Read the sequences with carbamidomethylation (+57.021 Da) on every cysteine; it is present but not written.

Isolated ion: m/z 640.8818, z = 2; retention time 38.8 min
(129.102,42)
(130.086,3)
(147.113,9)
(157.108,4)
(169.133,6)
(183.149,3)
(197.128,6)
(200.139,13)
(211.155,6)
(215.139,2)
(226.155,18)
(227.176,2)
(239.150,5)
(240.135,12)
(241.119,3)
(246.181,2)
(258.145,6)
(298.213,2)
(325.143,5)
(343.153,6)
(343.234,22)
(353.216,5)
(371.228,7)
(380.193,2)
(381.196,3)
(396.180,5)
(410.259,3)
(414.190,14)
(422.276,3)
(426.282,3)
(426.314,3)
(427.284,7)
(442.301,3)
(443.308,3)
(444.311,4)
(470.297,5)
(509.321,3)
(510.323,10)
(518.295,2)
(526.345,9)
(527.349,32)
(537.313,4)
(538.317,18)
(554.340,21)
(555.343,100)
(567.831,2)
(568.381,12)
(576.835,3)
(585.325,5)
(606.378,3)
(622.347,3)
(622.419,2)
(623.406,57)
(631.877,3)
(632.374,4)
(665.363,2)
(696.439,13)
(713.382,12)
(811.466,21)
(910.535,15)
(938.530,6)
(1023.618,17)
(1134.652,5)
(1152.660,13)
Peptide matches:
#1 KELVDGAPKPVK, 99%
Modifications: none | Elemental formula: C58H101N15O17 | Mass error: -0.7 ppm | Share of listed intensity explained: 40% | Bond coverage: 9 of 11 | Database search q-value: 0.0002 | Measured neutral mass: 1279.749 Da
Fragment matches:
  129.102 y1-18
  343.234 y3
  811.466 y8
  1023.618 y10
  910.535 y9
  696.439 y7
  1152.660 y11
  240.135 b2-18
  713.382 b7
  568.381 y5
  147.113 y1
  371.228 b3
  258.145 b2
  938.530 b9
  585.325 b5
  470.297 b4
  353.216 b3-18
  1134.652 b11
  632.374 p-17^2
  130.086 y1-17
  241.119 b2-17
  576.835 y11^2
  422.276 internal PKPV
  631.877 p-18^2
  442.301 a4
  567.831 b11^2
  246.181 y2
  518.295 b10^2

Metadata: enzyme=trypsin. The instrument was Orbitrap Exploris 480, and the fragmentation method was HCD.